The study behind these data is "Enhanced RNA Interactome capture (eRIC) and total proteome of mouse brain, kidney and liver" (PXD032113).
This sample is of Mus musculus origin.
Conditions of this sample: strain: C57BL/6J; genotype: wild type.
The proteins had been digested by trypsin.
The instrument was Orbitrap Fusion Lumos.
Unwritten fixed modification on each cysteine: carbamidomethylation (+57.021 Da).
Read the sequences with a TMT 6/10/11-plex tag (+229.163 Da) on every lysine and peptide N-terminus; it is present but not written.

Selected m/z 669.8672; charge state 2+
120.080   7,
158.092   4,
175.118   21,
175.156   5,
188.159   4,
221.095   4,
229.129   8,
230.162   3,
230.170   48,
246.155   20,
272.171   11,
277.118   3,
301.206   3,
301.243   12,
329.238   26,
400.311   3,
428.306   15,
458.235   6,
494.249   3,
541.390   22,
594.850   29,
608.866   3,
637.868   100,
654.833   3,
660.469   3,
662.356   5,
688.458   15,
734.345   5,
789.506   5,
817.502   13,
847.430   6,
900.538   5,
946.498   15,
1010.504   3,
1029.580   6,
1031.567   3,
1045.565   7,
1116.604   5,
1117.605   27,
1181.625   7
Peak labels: F immonium = 120.080; y1-17 = 158.092; y1 = 175.118; y2-17 = 229.129; intact tag = 230.170; y2 = 246.155; a1 = 301.243; b1 = 329.238; a2 = 400.311; b2 = 428.306; y4-64 = 458.235; b3 = 541.390; precursor-64(2+) = 637.868; b4 = 688.458; y6-64 = 734.345; a5 = 789.506; b5 = 817.502; y7-64 = 847.430; b6-64 = 900.538; y8-64 = 946.498; y8 = 1010.504; b7-64 = 1029.580
Candidate peptides:
1) VVLFEM[Oxidation]EAR - very strong
Modifications: oxidation on M6
Monoisotopic mass: 1337.7216 Da
From protein: Copine-3 (Cpne3, Q8BT60)